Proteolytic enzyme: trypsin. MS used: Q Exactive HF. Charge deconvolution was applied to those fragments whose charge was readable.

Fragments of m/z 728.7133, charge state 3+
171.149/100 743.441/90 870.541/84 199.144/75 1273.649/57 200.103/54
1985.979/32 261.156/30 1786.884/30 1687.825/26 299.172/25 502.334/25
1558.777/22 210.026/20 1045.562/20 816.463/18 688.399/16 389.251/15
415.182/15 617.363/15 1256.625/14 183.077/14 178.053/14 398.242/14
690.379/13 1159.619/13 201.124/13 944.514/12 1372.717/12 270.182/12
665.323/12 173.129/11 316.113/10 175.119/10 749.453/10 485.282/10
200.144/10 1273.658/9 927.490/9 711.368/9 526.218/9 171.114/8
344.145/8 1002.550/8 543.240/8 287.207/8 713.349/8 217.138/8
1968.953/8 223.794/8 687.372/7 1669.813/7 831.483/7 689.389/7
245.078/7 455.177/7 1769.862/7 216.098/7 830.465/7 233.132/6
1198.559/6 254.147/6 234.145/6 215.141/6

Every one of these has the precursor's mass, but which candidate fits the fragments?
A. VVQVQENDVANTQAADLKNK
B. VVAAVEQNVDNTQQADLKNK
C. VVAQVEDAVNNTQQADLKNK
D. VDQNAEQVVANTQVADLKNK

The answer is C.

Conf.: confident, 99%
Marked peaks: a2+ 171.149 | b2+ 199.144 | y11+ 1273.649 | internal AQ 200.103 | y18+ 1985.979 | y2+ 261.156 | y16+ 1786.884 | y15+ 1687.825 | internal VAQ 299.172 | y4+ 502.334 | y14+ 1558.777 | y9+ 1045.562 | y7+ 816.463 | y6+ 688.399 | y3+ 389.251 | internal VEDA 415.182 | y5+ 617.363 | y11-NH3+ 1256.625 | b4+ 398.242 | y10+ 1159.619 | y8+ 944.514 | y12+ 1372.717 | b3+ 270.182 | internal EDA 316.113 | y8-NH3+ 927.490 | internal VA 171.114 | internal VED 344.145 | y18-NH3+ 1968.953 | y15-H2O+ 1669.813 | internal ED 245.078 | y16-NH3+ 1769.862 | internal NT 216.098